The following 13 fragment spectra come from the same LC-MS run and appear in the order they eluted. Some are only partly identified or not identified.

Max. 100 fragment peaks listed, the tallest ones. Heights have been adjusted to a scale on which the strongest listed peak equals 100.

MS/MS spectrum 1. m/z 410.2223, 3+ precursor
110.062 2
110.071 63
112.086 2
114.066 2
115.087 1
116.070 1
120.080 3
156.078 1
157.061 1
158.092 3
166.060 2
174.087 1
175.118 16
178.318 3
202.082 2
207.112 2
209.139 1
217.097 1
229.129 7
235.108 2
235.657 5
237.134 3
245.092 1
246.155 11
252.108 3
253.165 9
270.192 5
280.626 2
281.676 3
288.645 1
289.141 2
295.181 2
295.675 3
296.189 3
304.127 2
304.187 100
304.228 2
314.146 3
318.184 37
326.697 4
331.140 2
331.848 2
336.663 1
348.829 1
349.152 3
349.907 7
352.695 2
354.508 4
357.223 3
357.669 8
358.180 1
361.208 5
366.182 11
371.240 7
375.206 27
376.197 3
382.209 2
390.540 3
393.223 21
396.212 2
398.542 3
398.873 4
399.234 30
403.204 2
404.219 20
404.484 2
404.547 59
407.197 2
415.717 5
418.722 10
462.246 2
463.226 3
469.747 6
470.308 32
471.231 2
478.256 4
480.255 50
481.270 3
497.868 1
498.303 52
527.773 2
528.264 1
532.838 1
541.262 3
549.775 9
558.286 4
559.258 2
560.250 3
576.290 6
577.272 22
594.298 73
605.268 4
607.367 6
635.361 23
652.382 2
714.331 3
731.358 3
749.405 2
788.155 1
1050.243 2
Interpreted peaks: 175.118 = y1 +R | 246.155 = y2 +A | 393.223 = y3 +F | 480.255 = y4 +S | 594.298 = y5 +N | 731.358 = y6 +H | 366.182 = y6++ | 415.717 = y7++ +V | 558.286 = y9++ +RE | 270.192 = b2 +IR | 399.234 = b3 +E | 498.303 = b4 +V | 635.361 = b5 +H | 318.184 = b5++ | 749.405 = b6 +N | 375.206 = b6++ | 418.722 = b7++ +S | 527.773 = b9++ +FA | 158.092 = y1-NH3 | 229.129 = y2-NH3 | 376.197 = y3-NH3 | 462.246 = y4-H2O | 463.226 = y4-NH3 | 576.290 = y5-H2O | 577.272 = y5-NH3 | 288.645 = y5-H2O++ | 289.141 = y5-NH3++ | 714.331 = y6-NH3 | 357.669 = y6-NH3++ | 471.231 = y8-H2O++ | 549.775 = y9-NH3++ | 253.165 = b2-NH3 | 382.209 = b3-NH3 | 371.240 = a3 | 470.308 = a4 | 607.367 = a5 | 404.219 = parent-H2O+++ | 404.547 = parent-NH3+++ | 174.087 = NS-CO internal | 202.082 = NS internal | 207.112 = SF-CO internal | 209.139 = VH-CO internal | 217.097 = SF-H2O internal | 235.108 = SF internal | 237.134 = VH internal | 252.108 = HN internal | 331.140 = NSF-H2O internal | 349.152 = NSF internal | 110.071 = immonium H | 112.086 = immonium R-NH3 | 120.080 = immonium F
Peptide candidates:
1. IREVHNSFAR (99%)

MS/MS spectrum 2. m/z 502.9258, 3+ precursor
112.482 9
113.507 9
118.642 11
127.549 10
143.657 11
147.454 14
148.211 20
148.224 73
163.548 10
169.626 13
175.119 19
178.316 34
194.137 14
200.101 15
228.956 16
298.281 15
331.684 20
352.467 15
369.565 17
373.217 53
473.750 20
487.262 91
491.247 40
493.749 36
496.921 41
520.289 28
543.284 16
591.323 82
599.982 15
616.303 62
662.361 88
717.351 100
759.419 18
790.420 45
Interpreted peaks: 175.119 = y1 +R | 373.217 = y3 +PT | 487.262 = y4 +N | 616.303 = y5 +E | 717.351 = y6 +T | 520.289 = b4 | 591.323 = b5 +A | 662.361 = b6 +A | 331.684 = b6++ | 790.420 = b7 +Q | 496.921 = parent-H2O+++ | 200.101 = AQ internal
Peptide candidates:
1. TRYVAAQTENPTR (99%)

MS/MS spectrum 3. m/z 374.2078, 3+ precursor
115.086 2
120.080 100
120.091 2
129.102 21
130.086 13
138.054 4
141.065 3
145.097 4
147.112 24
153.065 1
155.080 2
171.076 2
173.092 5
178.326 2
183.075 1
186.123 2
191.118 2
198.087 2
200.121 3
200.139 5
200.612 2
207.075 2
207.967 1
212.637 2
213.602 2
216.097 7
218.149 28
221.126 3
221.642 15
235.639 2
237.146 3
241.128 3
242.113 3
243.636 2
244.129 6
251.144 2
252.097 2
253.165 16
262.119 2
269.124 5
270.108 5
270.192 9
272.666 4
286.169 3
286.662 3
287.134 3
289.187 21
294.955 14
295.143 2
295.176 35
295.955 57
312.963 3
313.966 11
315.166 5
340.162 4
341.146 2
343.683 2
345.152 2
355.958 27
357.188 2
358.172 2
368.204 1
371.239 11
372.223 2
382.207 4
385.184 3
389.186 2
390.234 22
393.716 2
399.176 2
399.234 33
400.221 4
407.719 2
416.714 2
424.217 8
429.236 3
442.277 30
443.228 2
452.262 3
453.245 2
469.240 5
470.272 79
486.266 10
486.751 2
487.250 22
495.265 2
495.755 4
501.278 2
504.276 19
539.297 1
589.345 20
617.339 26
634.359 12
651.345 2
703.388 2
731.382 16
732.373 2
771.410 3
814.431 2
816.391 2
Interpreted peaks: 147.112 = y1 +K | 218.149 = y2 +A | 289.187 = y3 +A | 145.097 = y3++ | 390.234 = y4 +T | 504.276 = y5 +N | 651.345 = y6 +F | 270.192 = b2 +LR | 399.234 = b3 +E | 200.121 = b3++ | 470.272 = b4 +A | 235.639 = b4++ | 617.339 = b5 +F | 731.382 = b6 +N | 416.714 = b7++ +T | 129.102 = y1-H2O | 130.086 = y1-NH3 | 200.139 = y2-H2O | 372.223 = y4-H2O | 486.266 = y5-H2O | 487.250 = y5-NH3 | 243.636 = y5-H2O++ | 244.129 = y5-NH3++ | 495.265 = y9-H2O++ | 495.755 = y9-NH3++ | 253.165 = b2-NH3 | 382.207 = b3-NH3 | 191.118 = b3-H2O++ | 452.262 = b4-H2O | 453.245 = b4-NH3 | 357.188 = b6-H2O++ | 443.228 = b8-H2O++ | 371.239 = a3 | 442.277 = a4 | 589.345 = a5 | 703.388 = a6 | 368.204 = parent-H2O+++ | 155.080 = TA-H2O internal | 173.092 = TA internal | 198.087 = NT-H2O internal | 216.097 = NT internal | 262.119 = FN internal | 269.124 = NTA-H2O internal | 287.134 = NTA internal | 358.172 = NTAA internal | 120.080 = immonium F
Peptide candidates:
1. LREAFNTAAK (99%)

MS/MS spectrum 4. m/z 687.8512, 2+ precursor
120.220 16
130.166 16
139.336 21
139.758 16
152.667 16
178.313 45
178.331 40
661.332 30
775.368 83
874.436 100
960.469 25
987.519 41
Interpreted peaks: 661.332 = y6 | 775.368 = y7 +N | 874.436 = y8 +V | 987.519 = y9 +L
Peptide candidates:
1. ASTQLVNGTAQER (90%)

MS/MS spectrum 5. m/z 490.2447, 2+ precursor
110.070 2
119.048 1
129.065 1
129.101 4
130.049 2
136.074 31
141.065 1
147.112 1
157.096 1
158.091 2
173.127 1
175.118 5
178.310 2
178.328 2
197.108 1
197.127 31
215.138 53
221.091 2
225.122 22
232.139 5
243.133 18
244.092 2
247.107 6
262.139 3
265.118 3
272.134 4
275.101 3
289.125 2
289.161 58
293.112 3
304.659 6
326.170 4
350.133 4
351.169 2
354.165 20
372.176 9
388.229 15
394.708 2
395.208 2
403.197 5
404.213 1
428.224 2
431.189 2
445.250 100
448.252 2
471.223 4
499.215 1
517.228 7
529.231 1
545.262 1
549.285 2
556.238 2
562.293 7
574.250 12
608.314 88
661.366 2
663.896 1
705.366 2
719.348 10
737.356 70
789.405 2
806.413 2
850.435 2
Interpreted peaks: 175.118 = y1 +R | 232.139 = y2 +G | 289.161 = y3 +G | 388.229 = y4 +V | 445.250 = y5 +G | 608.314 = y6 +Y | 304.659 = y6++ | 737.356 = y7 +E | 850.435 = y8 +L | 243.133 = b2 +EL | 372.176 = b3 +E | 158.091 = y1-NH3 | 272.134 = y3-NH3 | 428.224 = y5-NH3 | 719.348 = y7-H2O | 225.122 = b2-H2O | 354.165 = b3-H2O | 517.228 = b4-H2O | 574.250 = b5-H2O | 215.138 = a2 | 129.101 = GV-CO internal | 157.096 = GV internal | 221.091 = YG internal | 265.118 = EY-CO internal | 275.101 = EY-H2O internal | 293.112 = EY internal | 350.133 = EYG internal | 136.074 = immonium Y
Peptide candidates:
1. ELEYGVGGR (99%)
Further peaks fit a co-eluting peptide: SPNHLGVTVNATTR/3 at m/z 489.59, with 448.252 = y4 | 562.293 = y5 | 705.366 = b7 | 806.413 = b8

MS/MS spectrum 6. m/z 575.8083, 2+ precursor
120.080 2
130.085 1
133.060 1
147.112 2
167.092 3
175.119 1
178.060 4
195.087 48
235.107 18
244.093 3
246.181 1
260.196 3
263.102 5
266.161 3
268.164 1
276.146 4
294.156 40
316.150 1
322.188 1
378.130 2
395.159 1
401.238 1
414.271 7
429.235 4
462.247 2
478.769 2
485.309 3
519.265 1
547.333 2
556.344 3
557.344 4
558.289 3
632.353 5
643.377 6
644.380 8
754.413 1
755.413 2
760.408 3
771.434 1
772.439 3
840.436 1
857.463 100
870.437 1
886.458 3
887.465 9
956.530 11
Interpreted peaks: 175.119 = y1 +R | 632.353 = y6 | 760.408 = y8 +GA | 857.463 = y9 +P | 429.235 = y9++ | 956.530 = y10 +V | 478.769 = y10++ | 195.087 = b2 +GH | 294.156 = b3 +V | 519.265 = b6 +PGA | 840.436 = y9-NH3 | 276.146 = b3-H2O | 167.092 = a2 | 266.161 = a3 | 120.080 = immonium F
Peptide candidates:
1. GHVPGAPGGFVR (90%)

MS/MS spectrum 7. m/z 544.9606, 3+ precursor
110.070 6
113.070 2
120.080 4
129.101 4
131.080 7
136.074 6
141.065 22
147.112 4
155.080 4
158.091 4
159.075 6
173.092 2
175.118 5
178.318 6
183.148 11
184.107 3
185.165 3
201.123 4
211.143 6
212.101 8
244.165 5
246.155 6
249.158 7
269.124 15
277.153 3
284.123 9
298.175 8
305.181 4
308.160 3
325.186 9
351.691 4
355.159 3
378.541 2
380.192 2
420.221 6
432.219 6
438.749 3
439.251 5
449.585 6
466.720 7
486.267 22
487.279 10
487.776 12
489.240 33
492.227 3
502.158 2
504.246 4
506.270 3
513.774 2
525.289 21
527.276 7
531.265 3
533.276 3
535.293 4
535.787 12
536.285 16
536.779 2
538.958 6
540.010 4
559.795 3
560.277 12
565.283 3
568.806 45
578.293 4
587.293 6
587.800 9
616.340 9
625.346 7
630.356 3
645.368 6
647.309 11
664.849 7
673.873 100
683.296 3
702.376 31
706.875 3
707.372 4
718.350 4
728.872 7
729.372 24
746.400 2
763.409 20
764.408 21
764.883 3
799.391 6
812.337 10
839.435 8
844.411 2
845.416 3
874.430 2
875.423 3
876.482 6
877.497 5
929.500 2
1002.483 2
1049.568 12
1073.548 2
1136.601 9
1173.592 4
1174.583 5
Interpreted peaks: 147.112 = y1 +K | 305.181 = y3 +SA | 702.376 = y7 | 351.691 = y7++ | 839.435 = y8 +H | 420.221 = y8++ | 1049.568 = y10 +PL | 525.289 = y10++ | 1136.601 = y11 +S | 568.806 = y11++ | 625.346 = y12++ +I | 673.873 = y13++ +P | 449.585 = y13+++ | 159.075 = b2 +GT | 664.849 = b13++ | 129.101 = y1-H2O | 201.123 = y2-NH3 | 559.795 = y11-H2O++ | 616.340 = y12-H2O++ | 141.065 = b2-H2O | 269.124 = b3-H2O | 506.270 = b10-NH3++ | 131.080 = a2 | 538.958 = parent-H2O+++ | 183.148 = PI-CO internal | 211.143 = PI internal | 298.175 = PIS internal | 645.368 = PISPLH internal | 110.070 = immonium H
Peptide candidates:
1. GTQPISPLHPSNVSAK (99%)
Further peaks fit a co-eluting peptide: KREVMDIEATPGEASAGGEAR/4 at m/z 544.27, with 175.118 = y1 | 246.155 = y2 | 432.219 = y4 | 489.240 = y5 | 560.277 = y6 | 647.309 = y7 | 718.350 = y8 | 1173.592 = b10

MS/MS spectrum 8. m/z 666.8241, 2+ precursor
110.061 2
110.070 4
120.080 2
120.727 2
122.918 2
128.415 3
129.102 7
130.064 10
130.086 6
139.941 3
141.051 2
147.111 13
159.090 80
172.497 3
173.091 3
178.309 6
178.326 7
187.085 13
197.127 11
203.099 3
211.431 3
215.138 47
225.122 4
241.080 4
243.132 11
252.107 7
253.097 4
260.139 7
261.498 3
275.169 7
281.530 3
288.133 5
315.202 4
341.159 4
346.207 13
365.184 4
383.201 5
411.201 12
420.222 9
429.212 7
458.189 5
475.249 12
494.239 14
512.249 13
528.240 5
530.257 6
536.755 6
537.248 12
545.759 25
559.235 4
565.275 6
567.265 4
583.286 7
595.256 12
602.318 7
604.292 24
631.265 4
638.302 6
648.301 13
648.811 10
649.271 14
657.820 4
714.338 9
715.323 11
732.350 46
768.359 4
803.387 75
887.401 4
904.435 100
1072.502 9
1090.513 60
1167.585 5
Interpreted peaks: 147.111 = y1 +K | 275.169 = y2 +Q | 346.207 = y3 +A | 475.249 = y4 +E | 604.292 = y5 +E | 732.350 = y6 +Q | 803.387 = y7 +A | 904.435 = y8 +T | 1090.513 = y9 +W | 545.759 = y9++ | 243.132 = b2 +EL | 429.212 = b3 +W | 530.257 = b4 +T | 129.102 = y1-H2O | 130.086 = y1-NH3 | 714.338 = y6-H2O | 715.323 = y6-NH3 | 887.401 = y8-NH3 | 1072.502 = y9-H2O | 536.755 = y9-H2O++ | 537.248 = y9-NH3++ | 225.122 = b2-H2O | 411.201 = b3-H2O | 512.249 = b4-H2O | 583.286 = b5-H2O | 215.138 = a2 | 657.820 = parent-H2O++ | 173.091 = TA internal | 260.139 = WT-CO internal | 288.133 = WT internal | 458.189 = AQEE internal | 159.090 = immonium W
Peptide candidates:
1. ELWTAQEEAQK (99%)

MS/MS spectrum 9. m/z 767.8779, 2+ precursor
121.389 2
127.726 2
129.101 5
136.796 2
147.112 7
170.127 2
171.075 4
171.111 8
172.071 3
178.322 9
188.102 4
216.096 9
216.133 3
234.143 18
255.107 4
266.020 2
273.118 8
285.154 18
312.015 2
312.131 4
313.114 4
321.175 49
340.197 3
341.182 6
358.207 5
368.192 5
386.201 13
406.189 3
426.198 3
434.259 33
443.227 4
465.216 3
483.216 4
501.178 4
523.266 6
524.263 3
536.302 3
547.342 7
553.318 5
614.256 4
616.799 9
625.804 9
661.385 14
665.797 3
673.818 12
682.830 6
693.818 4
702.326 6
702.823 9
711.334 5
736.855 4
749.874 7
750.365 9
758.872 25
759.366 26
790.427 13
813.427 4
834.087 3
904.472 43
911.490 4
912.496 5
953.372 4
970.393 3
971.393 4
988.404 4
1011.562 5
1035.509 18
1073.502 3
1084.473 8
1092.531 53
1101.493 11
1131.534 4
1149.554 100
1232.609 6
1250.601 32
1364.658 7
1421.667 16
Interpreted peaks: 147.112 = y1 +K | 234.143 = y2 +S | 321.175 = y3 +S | 434.259 = y4 +L | 547.342 = y5 +I | 661.385 = y6 +N | 790.427 = y7 +E | 904.472 = y8 +N | 1035.509 = y9 +M | 1092.531 = y10 +G | 1149.554 = y11 +G | 1250.601 = y12 +T | 625.804 = y12++ | 1364.658 = y13 +N | 682.830 = y13++ | 1421.667 = y14 +G | 711.334 = y14++ | 171.111 = b2 +IG | 285.154 = b3 +N | 386.201 = b4 +T | 443.227 = b5 +G | 988.404 = b10 | 1101.493 = b11 +I | 129.101 = y1-H2O | 216.133 = y2-H2O | 1131.534 = y11-H2O | 616.799 = y12-H2O++ | 673.818 = y13-H2O++ | 702.326 = y14-H2O++ | 702.823 = y14-NH3++ | 368.192 = b4-H2O | 426.198 = b5-NH3 | 483.216 = b6-NH3 | 614.256 = b7-NH3 | 970.393 = b10-H2O | 971.393 = b10-NH3 | 1084.473 = b11-NH3 | 358.207 = a4 | 1073.502 = a11 | 758.872 = parent-H2O++ | 759.366 = parent-NH3++ | 172.071 = GN internal | 188.102 = NT-CO internal | 216.096 = NT internal | 255.107 = GNT-H2O internal | 273.118 = GNT internal
Peptide candidates:
1. IGNTGGMNENILSSK (99%)

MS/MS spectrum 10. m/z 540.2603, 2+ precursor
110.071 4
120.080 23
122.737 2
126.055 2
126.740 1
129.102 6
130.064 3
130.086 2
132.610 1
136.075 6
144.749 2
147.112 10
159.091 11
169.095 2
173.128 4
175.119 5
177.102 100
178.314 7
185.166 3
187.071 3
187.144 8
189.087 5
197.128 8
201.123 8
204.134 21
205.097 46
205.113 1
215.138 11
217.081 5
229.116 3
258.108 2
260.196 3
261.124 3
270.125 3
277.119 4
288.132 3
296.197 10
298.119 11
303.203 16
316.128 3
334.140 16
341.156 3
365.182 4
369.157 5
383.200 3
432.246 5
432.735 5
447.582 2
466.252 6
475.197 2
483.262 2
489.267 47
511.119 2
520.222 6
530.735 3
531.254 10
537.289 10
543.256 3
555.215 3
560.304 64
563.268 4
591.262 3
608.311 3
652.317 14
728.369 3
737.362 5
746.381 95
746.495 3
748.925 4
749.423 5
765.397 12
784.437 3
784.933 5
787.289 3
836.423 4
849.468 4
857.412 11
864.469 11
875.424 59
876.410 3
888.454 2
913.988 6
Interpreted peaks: 147.112 = y1 +K | 204.134 = y2 +G | 303.203 = y3 +V | 432.246 = y4 +E | 489.267 = y5 +G | 560.304 = y6 +A | 746.381 = y7 +W | 875.424 = y8 +E | 205.097 = b2 +GF | 334.140 = b3 +E | 520.222 = b4 +W | 591.262 = b5 +A | 129.102 = y1-H2O | 130.086 = y1-NH3 | 728.369 = y7-H2O | 365.182 = y7-NH3++ | 857.412 = y8-H2O | 316.128 = b3-H2O | 177.102 = a2 | 531.254 = parent-H2O++ | 187.071 = GE internal | 201.123 = EV-CO internal | 229.116 = EV internal | 258.108 = AGE internal | 277.119 = FE internal | 120.080 = immonium F | 159.091 = immonium W
Peptide candidates:
1. GFEWAGEVGK (99%)

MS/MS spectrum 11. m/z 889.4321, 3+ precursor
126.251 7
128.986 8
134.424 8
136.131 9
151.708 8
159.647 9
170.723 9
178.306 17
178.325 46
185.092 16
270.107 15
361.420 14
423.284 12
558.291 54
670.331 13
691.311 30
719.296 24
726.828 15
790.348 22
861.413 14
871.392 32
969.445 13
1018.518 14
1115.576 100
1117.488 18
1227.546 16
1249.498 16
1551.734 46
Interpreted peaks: 1018.518 = y10 | 1115.576 = y11 +P | 558.291 = y11++ | 670.331 = b7 | 969.445 = b10 +PSD | 691.311 = b13++ +ALC(nem) | 726.828 = b14++ +A | 1551.734 = b15 +V | 185.092 = PS internal
Peptide candidates:
1. ARDAGAQPSDALC(nem)AVPPPPSDPSPPK (60%)

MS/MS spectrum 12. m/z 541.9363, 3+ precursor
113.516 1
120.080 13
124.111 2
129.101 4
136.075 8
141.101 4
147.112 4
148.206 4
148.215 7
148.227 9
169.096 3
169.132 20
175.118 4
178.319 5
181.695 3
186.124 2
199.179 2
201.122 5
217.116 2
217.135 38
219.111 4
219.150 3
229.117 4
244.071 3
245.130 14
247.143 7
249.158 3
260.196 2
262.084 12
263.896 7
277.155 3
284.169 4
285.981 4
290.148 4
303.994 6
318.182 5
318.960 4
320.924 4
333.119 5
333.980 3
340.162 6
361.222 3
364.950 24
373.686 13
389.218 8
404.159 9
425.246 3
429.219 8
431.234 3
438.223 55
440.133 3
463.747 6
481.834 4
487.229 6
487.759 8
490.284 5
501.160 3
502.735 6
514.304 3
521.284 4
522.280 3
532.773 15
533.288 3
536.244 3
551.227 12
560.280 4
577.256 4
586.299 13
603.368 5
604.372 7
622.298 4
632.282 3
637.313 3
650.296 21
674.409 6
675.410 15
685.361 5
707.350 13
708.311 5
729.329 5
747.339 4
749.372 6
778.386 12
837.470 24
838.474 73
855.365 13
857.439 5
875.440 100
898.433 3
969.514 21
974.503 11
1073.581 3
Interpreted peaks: 147.112 = y1 +K | 284.169 = y2 +H | 431.234 = y3 +F | 560.280 = y4 +E | 707.350 = y5 +F | 778.386 = y6 +A | 875.440 = y7 +P | 438.223 = y7++ | 974.503 = y8 +V | 487.759 = y8++ | 1073.581 = y9 +V | 262.084 = b3 +GGM(ox) | 333.119 = b4 +A | 404.159 = b5 +A | 551.227 = b6 +F | 650.296 = b7 +V | 749.372 = b8 +V | 129.101 = y1-H2O | 857.439 = y7-H2O | 429.219 = y7-H2O++ | 244.071 = b3-H2O | 340.162 = b5-CH4SO | 487.229 = b6-CH4SO | 586.299 = b7-CH4SO | 632.282 = b7-H2O | 685.361 = b8-CH4SO | 622.298 = a7 | 290.148 = AAF internal | 318.182 = AFV internal | 389.218 = AAFV internal | 729.329 = PAFEFH internal | 120.080 = immonium F
Peptide candidates:
1. GGM(ox)AAFVVPAFEFHK (99%)

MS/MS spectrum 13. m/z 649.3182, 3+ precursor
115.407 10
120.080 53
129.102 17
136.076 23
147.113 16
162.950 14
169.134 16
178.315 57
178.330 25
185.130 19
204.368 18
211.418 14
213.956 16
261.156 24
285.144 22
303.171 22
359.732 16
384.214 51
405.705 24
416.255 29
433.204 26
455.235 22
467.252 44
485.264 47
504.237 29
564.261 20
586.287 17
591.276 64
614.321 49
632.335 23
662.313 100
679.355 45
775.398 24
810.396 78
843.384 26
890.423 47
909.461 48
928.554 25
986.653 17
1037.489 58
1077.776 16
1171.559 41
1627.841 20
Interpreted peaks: 147.113 = y1 +K | 261.156 = y3 +GG | 433.204 = y5 +GD | 504.237 = y6 +A | 591.276 = y7 +S | 662.313 = y8 +A | 775.398 = y9 +I | 890.423 = y10 +D | 1037.489 = y11 +F | 679.355 = b8 | 810.396 = b9 +M | 405.705 = b9++ | 909.461 = b10 +V | 455.235 = b10++ | 1171.559 = b12 +FD | 586.287 = b12++ | 129.102 = y1-H2O | 185.130 = IA internal | 120.080 = immonium F
Peptide candidates:
1. GHGGVISAMVFDIASAGDGGK (99%)

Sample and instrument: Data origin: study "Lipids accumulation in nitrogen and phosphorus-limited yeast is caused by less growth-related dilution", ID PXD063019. Organisms in this study: Yarrowia lipolytica and Rhodotorula toruloides. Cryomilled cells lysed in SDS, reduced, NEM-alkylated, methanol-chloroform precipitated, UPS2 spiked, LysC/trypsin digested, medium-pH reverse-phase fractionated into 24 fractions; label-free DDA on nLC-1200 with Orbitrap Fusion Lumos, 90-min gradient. Experimental condition: strain: IFO0880; material: cells; method: label-free data-dependent acquisition, Orbitrap Fusion Lumos. Protease used: trypsin. Fragmentation used: HCD.